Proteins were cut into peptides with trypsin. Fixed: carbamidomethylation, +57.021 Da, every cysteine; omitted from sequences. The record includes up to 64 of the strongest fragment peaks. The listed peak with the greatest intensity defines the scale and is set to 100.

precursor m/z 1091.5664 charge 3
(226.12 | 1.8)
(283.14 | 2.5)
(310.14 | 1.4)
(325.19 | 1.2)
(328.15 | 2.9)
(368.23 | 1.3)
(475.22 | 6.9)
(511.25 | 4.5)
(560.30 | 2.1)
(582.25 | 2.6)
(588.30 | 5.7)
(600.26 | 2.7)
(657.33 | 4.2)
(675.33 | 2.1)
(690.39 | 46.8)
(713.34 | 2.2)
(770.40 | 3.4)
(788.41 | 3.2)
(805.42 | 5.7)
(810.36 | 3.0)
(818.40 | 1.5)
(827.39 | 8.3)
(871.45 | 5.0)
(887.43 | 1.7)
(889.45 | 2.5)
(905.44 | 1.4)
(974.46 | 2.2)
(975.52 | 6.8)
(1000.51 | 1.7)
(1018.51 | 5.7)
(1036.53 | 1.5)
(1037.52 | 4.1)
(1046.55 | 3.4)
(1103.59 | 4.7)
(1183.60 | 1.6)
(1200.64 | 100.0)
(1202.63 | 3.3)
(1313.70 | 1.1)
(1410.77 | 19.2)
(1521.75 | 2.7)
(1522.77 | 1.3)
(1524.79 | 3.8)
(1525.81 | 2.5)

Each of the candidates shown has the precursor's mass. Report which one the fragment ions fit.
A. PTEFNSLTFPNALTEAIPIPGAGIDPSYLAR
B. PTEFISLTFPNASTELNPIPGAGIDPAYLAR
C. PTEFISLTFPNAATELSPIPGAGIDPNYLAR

B fits best.

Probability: 99%
Peaks accounted for: 283.14 internal PNA | 310.14 b3-H2O | 325.19 internal LNP | 328.15 b3 | 475.22 b4 | 511.25 internal PGAGID | 560.30 a5 | 588.30 b5 | 600.26 internal PNASTE | 657.33 b6-H2O | 675.33 b6 | 690.39 y6 | 770.40 b7-H2O | 788.41 b7 | 805.42 y7 | 871.45 b8-H2O | 889.45 b8 | 975.52 y9 | 1018.51 b9-H2O | 1036.53 b9 | 1046.55 y10 | 1103.59 y11 | 1183.60 y12-NH3 | 1200.64 y12 | 1313.70 y13 | 1410.77 y14 | 1524.79 y15